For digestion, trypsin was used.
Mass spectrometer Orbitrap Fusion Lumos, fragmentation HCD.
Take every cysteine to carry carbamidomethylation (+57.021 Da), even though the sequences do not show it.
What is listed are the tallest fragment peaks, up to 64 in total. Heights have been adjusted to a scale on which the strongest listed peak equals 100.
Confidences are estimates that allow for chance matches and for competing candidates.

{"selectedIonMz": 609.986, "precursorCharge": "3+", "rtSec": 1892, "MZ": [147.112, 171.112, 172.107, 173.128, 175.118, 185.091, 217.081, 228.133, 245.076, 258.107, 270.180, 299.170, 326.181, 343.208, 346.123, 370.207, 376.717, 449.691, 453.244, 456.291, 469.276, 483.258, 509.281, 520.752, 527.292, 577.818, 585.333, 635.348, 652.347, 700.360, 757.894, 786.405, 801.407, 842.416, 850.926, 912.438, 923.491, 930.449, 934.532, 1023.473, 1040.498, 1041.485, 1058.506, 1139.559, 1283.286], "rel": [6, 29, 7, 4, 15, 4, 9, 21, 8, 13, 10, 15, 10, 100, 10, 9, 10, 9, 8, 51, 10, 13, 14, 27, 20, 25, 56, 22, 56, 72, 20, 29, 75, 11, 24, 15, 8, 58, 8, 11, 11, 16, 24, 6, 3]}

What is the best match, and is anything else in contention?
VAVQATTVQETDELPAR (confidence 99%)

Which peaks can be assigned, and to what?
m/z 343.208: y3
m/z 801.407: y7
m/z 700.360: y6
m/z 930.449: y8
m/z 585.333: y5
m/z 456.291: y4
m/z 171.112: b2
m/z 520.752: y9-18(2+)
m/z 1058.506: y9
m/z 228.133: internal VQ
m/z 1041.485: y9-17
m/z 912.438: y8-18
m/z 175.118: y1
m/z 299.170: internal AVQ
m/z 258.107: internal QE
m/z 1040.498: y9-18
m/z 346.123: internal ETD
m/z 469.276: b5
m/z 270.180: b3
m/z 326.181: y3-17
m/z 370.207: internal AVQA
m/z 217.081: internal TD
m/z 245.076: internal DE
m/z 172.107: y3(2+)
m/z 1139.559: y10-18

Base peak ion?
Assignment for m/z 343.208: y3, i.e. the last 3 residues (PAR), charge 1+.

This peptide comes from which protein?
ABC-type amino acid transport system, secreted component (MSMEG_3235, A0QXB0), residues 163 to 179.

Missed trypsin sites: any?
It has none.